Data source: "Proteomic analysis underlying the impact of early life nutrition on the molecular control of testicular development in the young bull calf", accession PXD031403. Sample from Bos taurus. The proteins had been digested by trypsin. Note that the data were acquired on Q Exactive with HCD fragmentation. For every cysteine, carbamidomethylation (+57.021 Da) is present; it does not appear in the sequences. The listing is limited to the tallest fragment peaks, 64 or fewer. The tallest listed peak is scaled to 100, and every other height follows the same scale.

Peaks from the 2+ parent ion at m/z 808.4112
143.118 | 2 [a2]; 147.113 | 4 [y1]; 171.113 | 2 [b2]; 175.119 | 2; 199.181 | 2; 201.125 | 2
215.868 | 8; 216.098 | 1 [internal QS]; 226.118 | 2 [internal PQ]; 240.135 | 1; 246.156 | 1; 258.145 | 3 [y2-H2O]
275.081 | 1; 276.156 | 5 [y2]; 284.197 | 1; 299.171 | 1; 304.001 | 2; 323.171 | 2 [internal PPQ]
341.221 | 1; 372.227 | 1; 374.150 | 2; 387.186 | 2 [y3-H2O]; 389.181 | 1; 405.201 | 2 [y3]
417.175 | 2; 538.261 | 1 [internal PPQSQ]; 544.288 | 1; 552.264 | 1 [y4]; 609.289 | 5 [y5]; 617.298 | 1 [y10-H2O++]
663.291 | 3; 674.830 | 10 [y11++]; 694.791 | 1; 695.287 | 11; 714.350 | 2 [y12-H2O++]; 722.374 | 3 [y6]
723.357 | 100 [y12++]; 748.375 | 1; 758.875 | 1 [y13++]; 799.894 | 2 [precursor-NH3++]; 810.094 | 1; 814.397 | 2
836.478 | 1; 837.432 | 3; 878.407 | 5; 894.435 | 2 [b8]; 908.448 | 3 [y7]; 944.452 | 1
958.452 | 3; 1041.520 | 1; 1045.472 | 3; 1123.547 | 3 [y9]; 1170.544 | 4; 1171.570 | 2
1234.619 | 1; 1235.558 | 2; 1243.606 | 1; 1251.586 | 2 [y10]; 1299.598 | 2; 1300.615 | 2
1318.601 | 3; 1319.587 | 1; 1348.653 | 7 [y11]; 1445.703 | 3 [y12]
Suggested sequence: VAPPQSQWLGFEEK [firm, 99%]
PTMs: none
Formula: C75H110N18O22
Calculated monoisotopic mass: 1614.8042 Da
Matched intensity: 67%
Cleavages seen: 12 of 13
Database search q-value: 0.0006
Taxon: Bos taurus
Measured neutral mass: 1614.808 Da